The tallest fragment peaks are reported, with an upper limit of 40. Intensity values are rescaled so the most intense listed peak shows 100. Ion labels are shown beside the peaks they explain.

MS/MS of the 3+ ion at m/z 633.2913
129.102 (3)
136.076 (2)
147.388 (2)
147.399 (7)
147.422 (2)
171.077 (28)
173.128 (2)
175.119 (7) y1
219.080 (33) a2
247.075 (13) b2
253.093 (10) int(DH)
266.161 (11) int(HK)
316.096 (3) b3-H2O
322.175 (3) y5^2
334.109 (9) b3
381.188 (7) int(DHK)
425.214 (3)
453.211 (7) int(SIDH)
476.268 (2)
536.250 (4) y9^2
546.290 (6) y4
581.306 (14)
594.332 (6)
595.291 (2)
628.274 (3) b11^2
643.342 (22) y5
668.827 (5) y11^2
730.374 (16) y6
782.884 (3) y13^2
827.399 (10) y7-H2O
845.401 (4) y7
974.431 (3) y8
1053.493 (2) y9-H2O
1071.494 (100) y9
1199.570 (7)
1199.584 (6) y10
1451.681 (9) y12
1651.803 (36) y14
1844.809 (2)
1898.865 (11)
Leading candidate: DMSIDHKPEDSPELER
Reliability: 0.99
Precursor error: -0.2 ppm | Share of listed intensity explained: 78% | Bonds covered: 12 of 15 | Protein match: protein-serine/threonine phosphatase (LOC113505975, A0A7E5WWV2) | Location: 487-502 | Organism: Trichoplusia ni | Precursor neutral mass: 1896.852 Da | Peptide ends: one end was not made by the enzyme | Order not shown by the fragments: D1-M2, E13-E15

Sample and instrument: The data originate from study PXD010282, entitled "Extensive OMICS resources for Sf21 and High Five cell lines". The study's record names Spodoptera frugiperda and Trichoplusia ni. The protein sample was treated with trypsin for digestion. Multiply charged fragments may be listed at their singly charged m/z, since the data were charge-deconvoluted.